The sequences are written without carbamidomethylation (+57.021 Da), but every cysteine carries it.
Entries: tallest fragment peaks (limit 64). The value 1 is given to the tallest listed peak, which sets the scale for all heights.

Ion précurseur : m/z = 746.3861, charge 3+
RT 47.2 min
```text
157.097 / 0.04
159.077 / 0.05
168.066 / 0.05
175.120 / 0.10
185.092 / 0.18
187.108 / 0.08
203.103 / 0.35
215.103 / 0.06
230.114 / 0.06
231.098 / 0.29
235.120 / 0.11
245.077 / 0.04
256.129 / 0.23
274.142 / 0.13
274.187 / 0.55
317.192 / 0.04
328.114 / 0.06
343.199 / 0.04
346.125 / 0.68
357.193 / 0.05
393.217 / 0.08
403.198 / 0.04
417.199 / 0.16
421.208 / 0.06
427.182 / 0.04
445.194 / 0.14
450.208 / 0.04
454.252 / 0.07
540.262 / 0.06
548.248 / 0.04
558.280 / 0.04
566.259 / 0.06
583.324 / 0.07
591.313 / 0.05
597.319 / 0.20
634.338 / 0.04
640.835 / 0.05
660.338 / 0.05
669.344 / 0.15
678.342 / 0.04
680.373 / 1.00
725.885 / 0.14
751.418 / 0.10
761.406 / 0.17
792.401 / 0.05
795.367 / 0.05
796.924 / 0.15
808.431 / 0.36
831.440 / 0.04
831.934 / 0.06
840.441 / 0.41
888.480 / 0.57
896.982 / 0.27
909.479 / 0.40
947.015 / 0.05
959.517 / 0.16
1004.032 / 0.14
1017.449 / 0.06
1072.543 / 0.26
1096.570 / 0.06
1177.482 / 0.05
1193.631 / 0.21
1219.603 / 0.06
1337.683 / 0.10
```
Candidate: TEDVLSAALGSPHAPLSHHAAR
Conf.: almost certain, 99%
Runners-up: nothing close
Modifications: none; Theoretical neutral mass: 2236.1349 Da; Precursor mass error: +0.7 ppm; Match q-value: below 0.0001; Protein: Glycine cleavage system T protein (gcvT, Q1CYQ7); Position in protein: 150-171; Organism: Myxococcus xanthus
Fragment assignments: 157.097 SP-CO internal | 159.077 SA internal | 175.120 y(1) | 185.092 SP internal | 187.108 DV-CO internal | 203.103 a(2) | 215.103 DV internal | 230.114 SAA internal | 231.098 b(2) | 235.120 PH internal | 245.077 ED internal | 317.192 y(3) | 328.114 b(3)-H2O | 343.199 LSAA internal | 346.125 b(3) | 417.199 a(4) | 427.182 b(4)-H2O | 445.194 b(4) | 454.252 y(4) | 540.262 b(5)-H2O | 558.280 b(5) | 591.313 y(5) | 597.319 y(11)++ | 640.835 y(12)++ | 660.338 y(6)-H2O | 669.344 y(13)++ | 678.342 y(6) | 725.885 y(14)++ | 761.406 y(15)++ | 796.924 y(16)++ | 831.440 y(17)-H2O++ | 831.934 y(17)-NH3++ | 840.441 y(17)++ | 888.480 y(8) | 896.982 y(18)++ | 959.517 y(9) | 1004.032 y(20)++ | 1096.570 y(10) | 1193.631 y(11) | 1337.683 y(13)
Looks chimeric with: TTAFYTGAPPPDVR [z=2] - 274.142 b(3) | 274.187 y(2) | 421.208 b(4) | 583.324 y(5) | 680.373 y(6) | 808.431 y(8) | 909.479 y(9) | 1072.543 y(10) | 1219.603 y(11)

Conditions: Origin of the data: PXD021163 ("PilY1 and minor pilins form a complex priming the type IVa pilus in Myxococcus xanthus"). Biological source: Myxococcus xanthus DK 1622. Digestion protease: trypsin. Instrument of acquisition: Q Exactive.